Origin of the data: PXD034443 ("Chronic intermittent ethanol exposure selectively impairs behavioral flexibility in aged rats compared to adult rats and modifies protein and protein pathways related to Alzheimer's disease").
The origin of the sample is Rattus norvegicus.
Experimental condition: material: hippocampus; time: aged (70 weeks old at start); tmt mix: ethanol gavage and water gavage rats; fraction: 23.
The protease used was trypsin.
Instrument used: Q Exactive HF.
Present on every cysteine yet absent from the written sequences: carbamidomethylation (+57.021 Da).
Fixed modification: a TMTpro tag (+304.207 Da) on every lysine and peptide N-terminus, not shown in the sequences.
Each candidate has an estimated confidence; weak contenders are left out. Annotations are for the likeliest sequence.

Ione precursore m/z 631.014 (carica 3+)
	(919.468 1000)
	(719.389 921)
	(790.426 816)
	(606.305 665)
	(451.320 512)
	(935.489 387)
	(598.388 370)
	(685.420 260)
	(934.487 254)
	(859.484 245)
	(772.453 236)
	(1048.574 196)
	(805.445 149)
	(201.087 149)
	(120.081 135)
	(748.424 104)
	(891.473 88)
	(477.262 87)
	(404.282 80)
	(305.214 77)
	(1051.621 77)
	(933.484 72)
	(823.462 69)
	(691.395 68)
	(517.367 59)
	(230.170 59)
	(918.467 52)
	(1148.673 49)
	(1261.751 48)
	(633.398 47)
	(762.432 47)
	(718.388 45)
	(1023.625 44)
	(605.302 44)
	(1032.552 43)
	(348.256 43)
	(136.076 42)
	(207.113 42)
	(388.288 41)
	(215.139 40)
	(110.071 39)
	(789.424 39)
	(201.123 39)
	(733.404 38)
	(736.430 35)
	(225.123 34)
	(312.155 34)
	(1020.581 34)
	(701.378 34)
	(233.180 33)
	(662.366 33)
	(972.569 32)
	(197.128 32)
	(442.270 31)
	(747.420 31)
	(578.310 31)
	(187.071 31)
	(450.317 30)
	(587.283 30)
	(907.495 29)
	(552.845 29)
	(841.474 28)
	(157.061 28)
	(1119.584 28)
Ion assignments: 451.320 y1 | 598.388 y2 | 685.420 y3 | 772.453 y4 | 859.484 y5 | 972.569 y6 | 477.262 b2 | 606.305 b3 | 719.389 b4 | 790.426 b5 | 919.468 b6 | 1032.552 b7 | 1119.584 b8 | 841.474 y5-H2O | 701.378 b4-H2O | 578.310 a3 | 691.395 a4 | 762.432 a5 | 891.473 a6 | 201.087 internal-AE | 201.123 internal-LS | 120.081 imm. F | 305.214 whole tag
Top hit: GDELAELSSSFK (0.99)
Monoisotopic mass: 1890.0232 Da